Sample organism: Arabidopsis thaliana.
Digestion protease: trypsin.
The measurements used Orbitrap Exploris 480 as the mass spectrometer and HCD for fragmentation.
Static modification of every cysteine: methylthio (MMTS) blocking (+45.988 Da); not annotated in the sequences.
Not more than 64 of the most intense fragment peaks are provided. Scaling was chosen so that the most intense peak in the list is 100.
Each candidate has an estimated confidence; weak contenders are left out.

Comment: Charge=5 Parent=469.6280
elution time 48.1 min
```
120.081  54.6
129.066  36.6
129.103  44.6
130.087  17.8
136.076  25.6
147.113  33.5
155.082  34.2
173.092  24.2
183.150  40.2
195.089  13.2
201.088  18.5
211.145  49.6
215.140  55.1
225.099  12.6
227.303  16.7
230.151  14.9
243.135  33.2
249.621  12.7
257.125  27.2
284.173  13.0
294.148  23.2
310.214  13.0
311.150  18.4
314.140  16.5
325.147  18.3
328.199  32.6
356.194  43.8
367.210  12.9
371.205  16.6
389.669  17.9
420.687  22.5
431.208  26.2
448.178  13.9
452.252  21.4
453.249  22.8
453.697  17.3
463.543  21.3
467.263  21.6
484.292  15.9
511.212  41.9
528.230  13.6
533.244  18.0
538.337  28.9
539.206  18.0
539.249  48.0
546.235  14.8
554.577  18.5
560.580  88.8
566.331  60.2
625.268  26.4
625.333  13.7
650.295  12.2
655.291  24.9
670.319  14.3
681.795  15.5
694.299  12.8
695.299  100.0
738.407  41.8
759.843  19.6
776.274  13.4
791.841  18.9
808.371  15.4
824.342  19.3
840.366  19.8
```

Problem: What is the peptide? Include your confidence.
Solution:
1) GAAGVPLVPGYHGHEQDIDHM(ox)K: probable, 85%
2) GAAGVPLVPGYHGHEQDIDH(ox)MK: outside chance, 10%
The peaks do not settle the modification site.

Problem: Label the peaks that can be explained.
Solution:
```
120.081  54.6 unassigned
129.066  36.6 b2+
129.103  44.6 y1-H2O+
130.087  17.8 y1-NH3+
136.076  25.6 Y immonium
147.113  33.5 y1+
155.082  34.2 unassigned
173.092  24.2 unassigned
183.150  40.2 unassigned
195.089  13.2 unassigned
201.088  18.5 unassigned
211.145  49.6 unassigned
215.140  55.1 unassigned
225.099  12.6 unassigned
227.303  16.7 unassigned
230.151  14.9 y2-CH4SO+
243.135  33.2 unassigned
249.621  12.7 unassigned
257.125  27.2 b4+
284.173  13.0 unassigned
294.148  23.2 y2+
310.214  13.0 internal-VPL
311.150  18.4 unassigned
314.140  16.5 unassigned
325.147  18.3 unassigned
328.199  32.6 a5+
356.194  43.8 b5+
367.210  12.9 y3-CH4SO+
371.205  16.6 unassigned
389.669  17.9 unassigned
420.687  22.5 unassigned
431.208  26.2 y3+
448.178  13.9 unassigned
452.252  21.4 unassigned
453.249  22.8 b6+
453.697  17.3 unassigned
463.543  21.3 unassigned
467.263  21.6 unassigned
484.292  15.9 unassigned
511.212  41.9 unassigned
528.230  13.6 y13+++
533.244  18.0 unassigned
538.337  28.9 a7+
539.206  18.0 unassigned
539.249  48.0 unassigned
546.235  14.8 y4+
554.577  18.5 unassigned
560.580  88.8 y14+++
566.331  60.2 b7+
625.268  26.4 unassigned
625.333  13.7 unassigned
650.295  12.2 unassigned
655.291  24.9 unassigned
670.319  14.3 unassigned
681.795  15.5 y11++
694.299  12.8 unassigned
695.299  100.0 unassigned
738.407  41.8 unassigned
759.843  19.6 y13-CH4SO++
776.274  13.4 unassigned
791.841  18.9 y13++
808.371  15.4 y14-CH4SO++
824.342  19.3 unassigned
840.366  19.8 y14++
```

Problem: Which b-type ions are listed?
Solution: b2, b4, b5, b6 and b7.

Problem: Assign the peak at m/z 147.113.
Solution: The annotation at m/z 147.113 is y1+, which stands for the last residue (K), charge 1+.

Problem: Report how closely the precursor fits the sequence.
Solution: -1.3 ppm, based on a calculated m/z of 469.6286.